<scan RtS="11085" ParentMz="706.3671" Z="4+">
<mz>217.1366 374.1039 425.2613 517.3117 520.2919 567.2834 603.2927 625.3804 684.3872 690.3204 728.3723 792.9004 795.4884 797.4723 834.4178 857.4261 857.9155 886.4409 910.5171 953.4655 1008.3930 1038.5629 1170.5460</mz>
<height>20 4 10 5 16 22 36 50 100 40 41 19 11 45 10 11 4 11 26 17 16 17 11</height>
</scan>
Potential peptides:
1) GTRYPDPVKAALDAEEAGADGITVHLR [90%]
Calculated monoisotopic mass: 2821.4359 Da
Bonds covered: 10 of 26
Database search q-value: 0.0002
Source protein: Pyridoxine 5'-phosphate synthase (pdxJ, Q88MY2)
Observed mass: 2821.439 Da
Stretches of unproven order: G1-D6, P7-V8, K9-A14, G18-A19, G21-I22, T23-V24, H25-R27
Annotation: 425.2613 is y(3); 625.3804 is y(5); 690.3204 is b(6); 728.3723 is b(14)++; 792.9004 is b(15)++; 795.4884 is y(7); 857.4261 is b(16)++; 886.4409 is b(8); 910.5171 is y(8); 1038.5629 is y(10)

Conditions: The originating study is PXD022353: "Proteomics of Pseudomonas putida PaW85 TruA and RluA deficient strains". Organism of origin: Pseudomonas putida KT2440. Sample details: strain: PaW85 (KT2440 isogenic); material: whole cells; genotype: truA deletion; medium: M9 glucose + casamino acids; time: mid-log phase. The enzyme used for digestion was trypsin. The instrument was LTQ Orbitrap XL.